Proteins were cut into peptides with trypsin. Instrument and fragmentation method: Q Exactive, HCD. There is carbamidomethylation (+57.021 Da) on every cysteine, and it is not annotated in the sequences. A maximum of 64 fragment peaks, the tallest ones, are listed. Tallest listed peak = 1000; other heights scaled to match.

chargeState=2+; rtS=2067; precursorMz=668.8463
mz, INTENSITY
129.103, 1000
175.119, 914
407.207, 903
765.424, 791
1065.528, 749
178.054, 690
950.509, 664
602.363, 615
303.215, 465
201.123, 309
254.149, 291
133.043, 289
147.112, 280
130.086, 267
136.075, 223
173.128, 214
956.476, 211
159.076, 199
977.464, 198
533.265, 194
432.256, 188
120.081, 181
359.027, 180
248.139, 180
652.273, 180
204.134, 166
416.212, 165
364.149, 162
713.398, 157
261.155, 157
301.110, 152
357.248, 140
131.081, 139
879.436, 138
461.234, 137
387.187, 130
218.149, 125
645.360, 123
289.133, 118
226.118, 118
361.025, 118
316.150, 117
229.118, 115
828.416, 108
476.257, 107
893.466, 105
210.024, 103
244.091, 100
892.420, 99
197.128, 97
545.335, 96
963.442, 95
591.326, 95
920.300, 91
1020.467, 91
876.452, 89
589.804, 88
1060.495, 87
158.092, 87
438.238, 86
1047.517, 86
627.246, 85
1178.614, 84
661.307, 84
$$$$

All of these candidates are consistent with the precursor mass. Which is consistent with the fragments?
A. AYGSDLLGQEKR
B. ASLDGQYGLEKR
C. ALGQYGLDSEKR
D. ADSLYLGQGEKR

B
The b and y ions that match come to 3 for A, 14 for B, 4 for C and 5 for D.

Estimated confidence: 0.99
Marked peaks:
| m/z | ion |
|---|---|
| 175.119 | y1 |
| 303.215 | y2 |
| 432.256 | y3 |
| 545.335 | y4 |
| 602.363 | y5 |
| 765.424 | y6 |
| 893.466 | y7 |
| 950.509 | y8 |
| 1065.528 | y9 |
| 533.265 | y9^2+ |
| 1178.614 | y10 |
| 589.804 | y10^2+ |
| 159.076 | b2 |
| 387.187 | b4 |
| 158.092 | y1-NH3 |
| 876.452 | y7-NH3 |
| 438.238 | y7-H2O^2+ |
| 1047.517 | y9-H2O |
| 254.149 | b3-H2O |
| 131.081 | a2 |
| 173.128 | internal-SL-CO |
| 201.123 | internal-SL |
| 229.118 | internal-LD |
| 316.150 | internal-SLD |
| 136.075 | immonium Y |